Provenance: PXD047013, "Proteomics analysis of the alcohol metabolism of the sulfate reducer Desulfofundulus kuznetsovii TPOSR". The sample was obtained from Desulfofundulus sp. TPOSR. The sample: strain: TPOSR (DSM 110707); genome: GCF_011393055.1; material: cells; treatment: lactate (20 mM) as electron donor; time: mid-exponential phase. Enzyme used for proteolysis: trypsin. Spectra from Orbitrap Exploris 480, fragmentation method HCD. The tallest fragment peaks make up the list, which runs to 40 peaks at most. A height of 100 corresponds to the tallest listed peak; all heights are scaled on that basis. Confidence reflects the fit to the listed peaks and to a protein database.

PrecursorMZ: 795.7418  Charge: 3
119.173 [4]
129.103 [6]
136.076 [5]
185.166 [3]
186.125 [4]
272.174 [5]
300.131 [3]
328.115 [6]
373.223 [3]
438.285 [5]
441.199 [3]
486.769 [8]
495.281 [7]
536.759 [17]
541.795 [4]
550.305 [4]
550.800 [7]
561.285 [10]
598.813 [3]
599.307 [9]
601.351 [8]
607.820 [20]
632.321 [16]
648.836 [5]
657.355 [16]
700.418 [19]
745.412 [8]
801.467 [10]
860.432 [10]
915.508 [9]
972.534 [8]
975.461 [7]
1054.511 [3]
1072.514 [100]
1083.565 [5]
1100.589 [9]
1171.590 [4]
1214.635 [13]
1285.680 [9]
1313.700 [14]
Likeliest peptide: RPLAYVTNGQNVPDDIAGMTPR (0.99)
Molecular formula: C102H165N31O33S | Error: +5.4 ppm | Explained intensity: 91% | Bond coverage: 16 of 21 | From protein: Flagellar biosynthesis protein FlhF (SAMN02745219_01568, A0A1M6FVQ5) | Residues: 387-408 | Observed mass: 2384.204 Da | Residues the ladder does not order: R1-A4, G18-M19, P21-R22
Fragment matches:
mz,ion
136.076,immonium Y
272.174,y2
300.131,int NGQ
328.115,int PDD
373.223,y3
438.285,b4
441.199,int PDDI
486.769,b9++
536.759,y10++
541.795,b10-H2O++
550.800,b10++
561.285,y5
598.813,b11-H2O++
599.307,b11-NH3++
601.351,b5
607.820,b11++
632.321,y6
648.836,b12-NH3++
657.355,b12++
700.418,b6
745.412,y7
801.467,b7
860.432,y8
915.508,b8
972.534,b9
975.461,y9
1054.511,y10-H2O
1072.514,y10
1083.565,b10-NH3
1100.589,b10
1171.590,y11
1214.635,b11
1313.700,b12